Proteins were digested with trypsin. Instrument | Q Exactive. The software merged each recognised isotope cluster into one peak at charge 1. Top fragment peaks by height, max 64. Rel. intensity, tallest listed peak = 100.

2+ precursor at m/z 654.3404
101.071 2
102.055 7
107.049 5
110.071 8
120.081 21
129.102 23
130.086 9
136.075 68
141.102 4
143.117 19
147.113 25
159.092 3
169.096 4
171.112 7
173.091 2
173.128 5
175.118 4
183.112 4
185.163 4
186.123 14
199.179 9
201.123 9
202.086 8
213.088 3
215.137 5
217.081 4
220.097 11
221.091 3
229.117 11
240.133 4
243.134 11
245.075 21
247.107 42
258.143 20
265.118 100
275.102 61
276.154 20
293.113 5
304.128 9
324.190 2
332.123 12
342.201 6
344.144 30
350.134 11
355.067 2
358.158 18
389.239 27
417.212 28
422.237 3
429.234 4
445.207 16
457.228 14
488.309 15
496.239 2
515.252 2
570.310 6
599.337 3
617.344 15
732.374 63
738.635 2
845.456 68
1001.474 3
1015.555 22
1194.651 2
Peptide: EYGLIDEVLEK
Estimated probability: 99%
Molecular formula: C59H94N12O21
Backbone bonds with an ion: 9 of 10
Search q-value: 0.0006
Neutral mass: 1306.666 Da
Order not shown by the fragments: E1-Y2
Marked peaks:
147.113 → y1
276.154 → y2
389.239 → y3
488.309 → y4
617.344 → y5
732.374 → y6
845.456 → y7
1015.555 → y9
293.113 → b2
350.134 → b3
129.102 → y1-H2O
130.086 → y1-NH3
258.143 → y2-H2O
599.337 → y5-H2O
275.102 → b2-H2O
332.123 → b3-H2O
445.207 → b4-H2O
102.055 → a1
265.118 → a2
143.117 → internal GL-CO
171.112 → internal GL
201.123 → internal ID-CO
215.137 → internal LE-CO
217.081 → internal DE-CO
221.091 → internal YG
229.117 → internal ID
243.134 → internal LE
245.075 → internal DE
342.201 → internal LID
344.144 → internal DEV
358.158 → internal IDE
457.228 → internal IDEV
136.075 → Y immonium